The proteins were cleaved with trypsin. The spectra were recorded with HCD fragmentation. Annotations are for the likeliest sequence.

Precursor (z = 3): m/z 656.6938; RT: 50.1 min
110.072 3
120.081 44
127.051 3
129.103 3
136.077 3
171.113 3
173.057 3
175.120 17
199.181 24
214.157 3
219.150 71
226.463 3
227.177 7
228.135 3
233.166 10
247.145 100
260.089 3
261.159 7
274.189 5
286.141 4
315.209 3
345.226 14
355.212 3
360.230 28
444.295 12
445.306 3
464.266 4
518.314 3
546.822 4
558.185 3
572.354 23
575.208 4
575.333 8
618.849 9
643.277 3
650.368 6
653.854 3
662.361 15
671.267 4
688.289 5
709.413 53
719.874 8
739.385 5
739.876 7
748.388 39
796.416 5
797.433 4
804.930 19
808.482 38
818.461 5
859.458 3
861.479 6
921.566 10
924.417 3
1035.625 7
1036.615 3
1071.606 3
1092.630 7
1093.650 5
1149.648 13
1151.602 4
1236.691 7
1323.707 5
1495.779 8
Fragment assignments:
mz,ion
175.120,y1 +R
274.189,y2 +V
345.226,y3 +A
444.295,y4 +V
572.354,y5 +Q
709.413,y6 +H
355.212,y6++
808.482,y7 +V
921.566,y8 +I
1035.625,y9 +N
518.314,y9++
1092.630,y10 +G
546.822,y10++
1149.648,y11 +G
575.333,y11++
1236.691,y12 +S
618.849,y12++
1323.707,y13 +S
662.361,y13++
719.874,y14++ +D
1495.779,y15 +G
748.388,y15++
804.930,y16++ +I
861.479,y17++ +L
247.145,b2 +VF
360.230,b3 +L
653.854,y13-NH3++
739.385,y15-H2O++
739.876,y15-NH3++
796.416,y16-NH3++
219.150,a2
171.113,int IG
173.057,int GD
199.181,int LI-CO
227.177,int LI
228.135,int NI
233.166,int FL-CO
260.089,int GDS
261.159,int FL
286.141,int IGD
464.266,int NIVH
110.072,Imm-H
120.081,Imm-F
Best match: VFLIGDSSGGNIVHQVAVR - 0.99
Molecular formula: C87H142N26O26; Mass error: +0.4 ppm; Explained intensity: 90%; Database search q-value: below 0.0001